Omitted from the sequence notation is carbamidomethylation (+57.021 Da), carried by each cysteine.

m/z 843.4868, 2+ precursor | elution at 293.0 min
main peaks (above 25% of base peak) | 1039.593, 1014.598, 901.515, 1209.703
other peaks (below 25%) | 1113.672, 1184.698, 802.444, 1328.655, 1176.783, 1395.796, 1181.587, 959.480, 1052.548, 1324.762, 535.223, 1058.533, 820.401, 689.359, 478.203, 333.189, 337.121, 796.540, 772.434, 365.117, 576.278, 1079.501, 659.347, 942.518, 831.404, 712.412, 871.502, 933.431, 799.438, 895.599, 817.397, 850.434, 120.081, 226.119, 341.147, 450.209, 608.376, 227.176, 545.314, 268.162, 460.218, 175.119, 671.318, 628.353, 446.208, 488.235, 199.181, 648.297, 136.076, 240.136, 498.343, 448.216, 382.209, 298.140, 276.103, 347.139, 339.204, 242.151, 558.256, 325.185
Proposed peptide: LLAGM[Oxidation]AVLVLLQDGTR
Posterior probability: 99%
Molecular formula: C74H132N20O22S
Precursor error: +2.6 ppm
Backbone bonds with an ion: 11 of 15
Species: Toxoplasma gondii
Precursor neutral mass: 1684.959 Da
Explained peaks: 1014.60: y9; 901.52: y8; 1113.67: y10; 1184.70: y11; 802.44: y7; 1395.80: y14-CH4SO; 1324.76: y13-CH4SO; 689.36: y6; 333.19: y3; 576.28: y5; 608.38: b7-CH4SO; 227.18: b2; 175.12: y1; 199.18: a2; 448.22: y4; 276.10: internal-AGM[Oxidation]; 347.14: internal-AGM[Oxidation]A; 242.15: internal-LAG

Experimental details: The study covers Homo sapiens and Toxoplasma gondii RH. Sample details: strain: RH AP2XII-1 mAID / AP2XI-2 mAID; material: infected human foreskin fibroblast cells; genotype: AP2XII-1 and AP2XI-2 conditional double knockdown (auxin-inducible degron); treatment: indole-3-acetic acid (AP2 depletion); time: 48 h; medium: DMEM with 10% fetal bovine serum. Digestion of the proteins employed trypsin. Data were collected on Q Exactive HF.